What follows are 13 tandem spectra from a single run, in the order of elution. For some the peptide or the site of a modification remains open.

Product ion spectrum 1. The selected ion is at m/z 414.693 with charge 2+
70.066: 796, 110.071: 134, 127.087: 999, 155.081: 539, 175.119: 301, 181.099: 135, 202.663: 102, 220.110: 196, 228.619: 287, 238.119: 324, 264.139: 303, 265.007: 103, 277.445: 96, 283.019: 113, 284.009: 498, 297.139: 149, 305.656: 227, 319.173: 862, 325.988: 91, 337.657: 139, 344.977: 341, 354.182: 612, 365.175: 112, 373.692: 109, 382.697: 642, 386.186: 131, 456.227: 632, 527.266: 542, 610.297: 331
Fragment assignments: 175.12: y1 +R | 319.17: y3 +GS | 456.23: y4 +H | 228.62: y4++ | 527.27: y5 +A | 264.14: y5++ | 337.66: y6++ +M(+15.99) | 386.19: y7++ +P | 155.08: b2 +GP | 220.11: y4-NH3++ | 305.66: y6-CH4SO++ | 354.18: y7-CH4SO++ | 238.12: b3-CH4SO | 127.09: a2 | 382.70: p-CH4SO++ | 70.07: immonium P | 110.07: immonium H
Best match: GPM(+15.99)AHGSR (confidence 0.99)

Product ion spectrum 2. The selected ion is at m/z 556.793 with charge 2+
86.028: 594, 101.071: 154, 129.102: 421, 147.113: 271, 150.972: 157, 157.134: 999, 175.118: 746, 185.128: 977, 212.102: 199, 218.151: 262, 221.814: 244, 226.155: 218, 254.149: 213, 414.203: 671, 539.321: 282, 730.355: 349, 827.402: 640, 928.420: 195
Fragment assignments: 175.12: y1 +R | 730.36: y6 | 827.40: y7 +P | 414.20: y7++ | 185.13: b2 +AL | 157.13: a2 | 212.10: int(PN) | 101.07: immonium Q
Best match: ALTPNQNAQR (confidence 0.90)

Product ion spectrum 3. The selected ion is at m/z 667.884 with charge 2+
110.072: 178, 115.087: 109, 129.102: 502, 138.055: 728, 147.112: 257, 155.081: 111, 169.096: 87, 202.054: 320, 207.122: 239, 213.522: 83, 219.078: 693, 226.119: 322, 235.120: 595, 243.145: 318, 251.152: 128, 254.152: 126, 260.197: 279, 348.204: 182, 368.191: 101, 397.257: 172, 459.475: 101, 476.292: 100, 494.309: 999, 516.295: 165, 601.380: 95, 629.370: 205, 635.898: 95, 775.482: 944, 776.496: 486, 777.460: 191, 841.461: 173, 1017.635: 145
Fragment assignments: 147.11: y1 +K | 260.20: y2 +L | 397.26: y3 +H | 494.31: y4 +P | 775.48: y7 +PAL | 219.08: b2 +AM(+15.99) | 841.46: b8 | 129.10: y1-H2O | 155.08: b2-CH4SO | 254.15: b3-CH4SO | 368.19: b4-CH4SO | 777.46: b8-CH4SO | 169.10: int(PA) | 207.12: int(PH-CO) | 235.12: int(PH) | 243.15: int(NK) | 251.15: int(HL) | 348.20: int(LPH) | 516.30: int(PALPH) | 110.07: immonium H
Best match: AM(+15.99)VNKPALPHLK (confidence 0.99)

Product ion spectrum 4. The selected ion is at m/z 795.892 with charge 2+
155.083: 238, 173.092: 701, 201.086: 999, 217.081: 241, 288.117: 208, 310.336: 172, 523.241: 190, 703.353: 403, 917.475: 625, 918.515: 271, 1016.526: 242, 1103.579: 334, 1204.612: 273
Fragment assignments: 703.35: y6 | 917.48: y8 +TL | 1103.58: y10 +SV | 1204.61: y11 +T | 201.09: b2 +AE | 173.09: a2 | 217.08: int(DT) | 288.12: int(ADT)
Best match: AEADTSVTLGNHTFK (confidence 0.90)

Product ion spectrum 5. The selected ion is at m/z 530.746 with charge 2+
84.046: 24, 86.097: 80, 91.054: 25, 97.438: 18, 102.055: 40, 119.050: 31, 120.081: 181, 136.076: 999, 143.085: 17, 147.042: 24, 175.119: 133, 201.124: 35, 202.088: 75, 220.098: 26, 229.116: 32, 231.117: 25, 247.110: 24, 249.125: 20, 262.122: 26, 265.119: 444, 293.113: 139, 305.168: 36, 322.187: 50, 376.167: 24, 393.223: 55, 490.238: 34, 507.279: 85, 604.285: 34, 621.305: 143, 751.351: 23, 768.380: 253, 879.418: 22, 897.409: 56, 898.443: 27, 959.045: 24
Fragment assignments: 175.12: y1 +R | 322.19: y2 +F | 393.22: y3 +A | 621.31: y5 +NN | 768.38: y6 +F | 897.41: y7 +E | 293.11: b2 +YE | 490.24: y4-NH3 | 604.29: y5-NH3 | 751.35: y6-NH3 | 879.42: y7-H2O | 265.12: a2 | 84.05: immonium E-H2O | 102.06: immonium E | 120.08: immonium F | 136.08: immonium Y
Best match: YEFNNAFR (confidence 0.99)

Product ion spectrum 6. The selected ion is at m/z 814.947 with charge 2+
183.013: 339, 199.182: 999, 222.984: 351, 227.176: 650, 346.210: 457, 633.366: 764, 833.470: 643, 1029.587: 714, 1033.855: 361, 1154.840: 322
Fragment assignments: 346.21: y3 +AQK | 633.37: y6 +SSI | 833.47: y8 +TV | 1029.59: y10 +PV | 227.18: b2 +II | 199.18: a2
Best match: IISGDNPVTVSSIAQK (confidence 0.45); alternatively IISGDNPVTVSSLAQK (confidence 0.45)

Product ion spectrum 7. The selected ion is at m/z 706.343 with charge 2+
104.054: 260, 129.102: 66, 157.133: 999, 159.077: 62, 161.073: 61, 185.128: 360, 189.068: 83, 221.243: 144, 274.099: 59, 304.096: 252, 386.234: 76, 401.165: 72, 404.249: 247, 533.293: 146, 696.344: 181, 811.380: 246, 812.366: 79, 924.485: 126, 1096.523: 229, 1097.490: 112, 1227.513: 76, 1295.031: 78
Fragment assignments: 404.25: y4 | 533.29: y5 +E | 696.34: y6 +Y | 811.38: y7 +D | 1096.52: y10 +GDI | 185.13: b2 +AI | 129.10: y1-H2O | 386.23: y4-H2O | 157.13: a2 | 159.08: int(GT) | 161.07: int(MG-CO) | 189.07: int(MG) | 304.10: int(MGD) | 401.17: int(GDID) | 104.05: immonium M
Best match: AIMGDIDYEGTVK (confidence 0.99)

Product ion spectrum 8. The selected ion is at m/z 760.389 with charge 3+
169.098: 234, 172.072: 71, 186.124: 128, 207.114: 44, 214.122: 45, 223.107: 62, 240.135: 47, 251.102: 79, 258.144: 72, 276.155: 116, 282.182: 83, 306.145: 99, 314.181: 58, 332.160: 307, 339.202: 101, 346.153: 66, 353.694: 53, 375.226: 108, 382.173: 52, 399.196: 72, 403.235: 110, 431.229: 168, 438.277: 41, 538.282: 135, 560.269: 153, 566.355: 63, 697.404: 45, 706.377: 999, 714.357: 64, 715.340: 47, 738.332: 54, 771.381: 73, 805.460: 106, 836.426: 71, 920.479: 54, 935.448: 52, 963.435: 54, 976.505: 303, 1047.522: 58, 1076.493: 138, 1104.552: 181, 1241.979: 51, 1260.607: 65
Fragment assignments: 276.16: y2 +EK | 375.23: y3 +V | 538.28: y4 +Y | 706.38: y6 +PA | 353.69: y6++ | 805.46: y7 +V | 976.51: y9 +GN | 1104.55: y11 +GA | 306.15: b3 +AAY | 738.33: b7 | 258.14: y2-H2O | 169.10: int(PA) | 172.07: int(GN) | 186.12: int(GK) | 223.11: int(YS-CO) | 251.10: int(YS) | 282.18: int(PAL) | 332.16: int(PAY) | 339.20: int(PALG) | 346.15: int(C(+57.02)GK) | 431.23: int(VPAY) | 560.27: int(PAYVE)
Best match: AAYSC(+57.02)GKPALGVGAGNVPAYVEK (confidence 0.90)

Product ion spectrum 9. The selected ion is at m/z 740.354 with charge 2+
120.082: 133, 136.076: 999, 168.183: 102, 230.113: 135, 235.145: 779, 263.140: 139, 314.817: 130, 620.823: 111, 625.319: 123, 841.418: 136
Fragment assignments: 625.32: y5 | 263.14: b2 +YV | 235.15: a2 | 230.11: int(TGA) | 120.08: immonium F | 136.08: immonium Y
Best match: YVTGAFSEYDLSK (confidence 0.60)

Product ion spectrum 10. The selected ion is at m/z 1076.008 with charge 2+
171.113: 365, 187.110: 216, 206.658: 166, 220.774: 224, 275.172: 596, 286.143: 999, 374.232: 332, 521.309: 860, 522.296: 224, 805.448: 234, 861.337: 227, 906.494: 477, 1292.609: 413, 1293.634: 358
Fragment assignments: 275.17: y3 +GAK | 521.31: y5 +FV | 805.45: y8 +NGI | 906.49: y9 +T | 171.11: b2 +GL | 286.14: b3 +D
Best match: GLDVTDEEGDDVTNGIFVGAK (confidence 0.90)

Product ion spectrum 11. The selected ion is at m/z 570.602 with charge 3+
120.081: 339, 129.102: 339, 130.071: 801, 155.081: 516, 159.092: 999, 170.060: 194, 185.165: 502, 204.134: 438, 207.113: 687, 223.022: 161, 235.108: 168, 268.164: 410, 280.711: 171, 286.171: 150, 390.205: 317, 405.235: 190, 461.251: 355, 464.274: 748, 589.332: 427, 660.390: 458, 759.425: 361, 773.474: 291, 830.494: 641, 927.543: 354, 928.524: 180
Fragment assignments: 204.13: y2 +GK | 461.25: y4 +AW | 759.43: y7 +GLQ | 235.11: b2 +SF | 129.10: y1-H2O | 207.11: a2 | 120.08: immonium F | 159.09: immonium W
Best match: SFDQSAWEGLQAWGK (confidence 0.90)

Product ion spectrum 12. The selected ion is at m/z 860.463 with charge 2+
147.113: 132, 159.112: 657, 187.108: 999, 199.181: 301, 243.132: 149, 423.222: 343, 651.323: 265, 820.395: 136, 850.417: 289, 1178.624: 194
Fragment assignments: 147.11: y1 +K | 423.22: y3 +FE | 651.32: y5 +EV | 850.42: y7 +AQ | 1178.62: y10 +NTL | 187.11: b2 +SV | 159.11: a2 | 243.13: int(IE)
Best match: SVLIENTLAQEVFEK (confidence 0.90)

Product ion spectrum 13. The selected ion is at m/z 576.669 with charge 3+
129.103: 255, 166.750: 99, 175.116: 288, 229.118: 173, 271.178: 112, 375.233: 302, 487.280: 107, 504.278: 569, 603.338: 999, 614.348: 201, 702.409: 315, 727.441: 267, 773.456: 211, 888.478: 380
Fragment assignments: 175.12: y1 +R | 375.23: y3 +SL | 504.28: y4 +E | 603.34: y5 +V | 702.41: y6 +V | 773.46: y7 +A | 888.48: y8 +D | 614.35: b5 | 727.44: b6 +I | 271.18: y2-NH3 | 229.12: int(DI)
Best match: IKKEDIIDAVVESLR (confidence 0.99)

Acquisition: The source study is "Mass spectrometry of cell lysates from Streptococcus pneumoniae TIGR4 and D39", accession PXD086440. The study's record names Streptococcus pneumoniae TIGR4 and Streptococcus pneumoniae D39. Cell lysates of Streptococcus pneumoniae strains TIGR4, a TIGR4 prp deletion mutant and D39 were fractionated by size-exclusion chromatography to identify an unknown protease. Protein bands from SDS-PAGE of the collected fractions were excised and identified by LC-MS/MS. Experimental condition: strain: D39; genotype: wild type; material: cell lysate; extract: size-exclusion fractions 4-5, >10 kDa, SDS-PAGE band. The protein sample was treated with trypsin for digestion. MS/MS acquired on Q Exactive HF.